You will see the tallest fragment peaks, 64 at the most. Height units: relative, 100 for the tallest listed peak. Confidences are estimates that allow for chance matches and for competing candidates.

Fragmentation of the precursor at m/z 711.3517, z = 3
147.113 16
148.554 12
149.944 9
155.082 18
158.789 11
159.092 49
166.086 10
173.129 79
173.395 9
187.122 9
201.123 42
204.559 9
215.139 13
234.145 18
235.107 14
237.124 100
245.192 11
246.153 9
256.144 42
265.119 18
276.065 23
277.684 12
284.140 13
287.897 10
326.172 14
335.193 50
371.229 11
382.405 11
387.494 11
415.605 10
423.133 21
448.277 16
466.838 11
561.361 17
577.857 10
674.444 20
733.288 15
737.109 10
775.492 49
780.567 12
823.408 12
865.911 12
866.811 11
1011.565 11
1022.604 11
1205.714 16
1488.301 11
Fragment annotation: 237.124 -> a(2); 335.193 -> y(3); 159.092 -> y(3)-H2O 2+; 775.492 -> y(7); 423.133 -> int C[Carbamidomethyl]DF; 674.444 -> y(6); 265.119 -> b(2); 234.145 -> y(2); 561.361 -> y(5); 147.113 -> y(1); 448.277 -> y(4)
Putative peptide: TYC[Carbamidomethyl]DFTTAGGPWTLLLTSK - highly likely
Modified residues: carbamidomethylation on C3 | Molecular formula: C97H146N22O30S | Monoisotopic mass: 2131.0296 Da | Matched intensity: 40% | Bond coverage: 8 of 18 | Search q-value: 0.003 | Observed mass: 2131.033 Da

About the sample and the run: Protease: trypsin. For these measurements the instrument was Q Exactive.